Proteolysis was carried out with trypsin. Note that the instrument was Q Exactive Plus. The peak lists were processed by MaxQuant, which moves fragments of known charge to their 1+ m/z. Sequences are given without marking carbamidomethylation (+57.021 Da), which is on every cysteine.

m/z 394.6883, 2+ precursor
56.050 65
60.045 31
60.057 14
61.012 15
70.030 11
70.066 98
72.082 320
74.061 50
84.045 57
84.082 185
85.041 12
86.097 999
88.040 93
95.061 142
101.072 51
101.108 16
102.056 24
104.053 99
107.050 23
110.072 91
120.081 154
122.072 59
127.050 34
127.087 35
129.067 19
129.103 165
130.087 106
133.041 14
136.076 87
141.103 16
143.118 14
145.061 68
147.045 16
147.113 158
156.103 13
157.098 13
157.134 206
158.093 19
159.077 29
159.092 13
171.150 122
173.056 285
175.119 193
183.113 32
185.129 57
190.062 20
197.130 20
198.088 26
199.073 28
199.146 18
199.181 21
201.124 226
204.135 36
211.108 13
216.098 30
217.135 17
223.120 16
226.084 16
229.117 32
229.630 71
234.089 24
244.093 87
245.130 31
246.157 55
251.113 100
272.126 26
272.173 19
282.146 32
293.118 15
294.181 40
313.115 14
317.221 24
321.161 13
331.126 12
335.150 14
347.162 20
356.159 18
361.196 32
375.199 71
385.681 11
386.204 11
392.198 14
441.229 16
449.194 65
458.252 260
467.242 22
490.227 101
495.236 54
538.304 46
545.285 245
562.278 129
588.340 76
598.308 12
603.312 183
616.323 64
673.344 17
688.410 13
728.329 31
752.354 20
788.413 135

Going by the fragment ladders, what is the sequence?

The neutral mass calculated from the precursor m/z 394.6883 and charge 2+ is 787.362 Da.

y series from the C-terminal end, starting value H2O + H+ (19.018):
y1 175.119: +156.101 = R
y2 361.196: +186.077 = W
y3 458.252: +97.056 = P
y4 545.285: +87.033 = S
y5 616.323: +71.038 = A
y6 673.344: +57.021 = G
Last y ion to whole peptide (MH+): 115.03 = D

b ions: N-terminus first, starting mass one proton (1.007):
b2 173.056: +172.049 = maybe D + G; order not shown
b3 244.093: +71.037 = A
b4 331.126: +87.033 = S
From the final b ion to the full peptide (MH+, water subtracted): 439.23 = a gap of unknown composition

Calculated mass 787.361 Da; matched peptide DGASPWR.

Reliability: 0.99
What each peak is:
| m/z | ion |
|---|---|
| 60.045 | immonium S |
| 70.066 | immonium P |
| 88.040 | a1 |
| 145.061 | a2 |
| 158.093 | y1-NH3 |
| 159.092 | immonium W |
| 173.056 | b2 |
| 175.119 | y1 |
| 216.098 | a3 |
| 226.084 | b3-H2O |
| 244.093 | b3 |
| 313.115 | b4-H2O |
| 331.126 | b4 |
| 361.196 | y2 |
| 385.681 | parent-H2O 2+ |
| 441.229 | y3-NH3 |
| 458.252 | y3 |
| 545.285 | y4 |
| 598.308 | y5-H2O |
| 616.323 | y5 |
| 673.344 | y6 |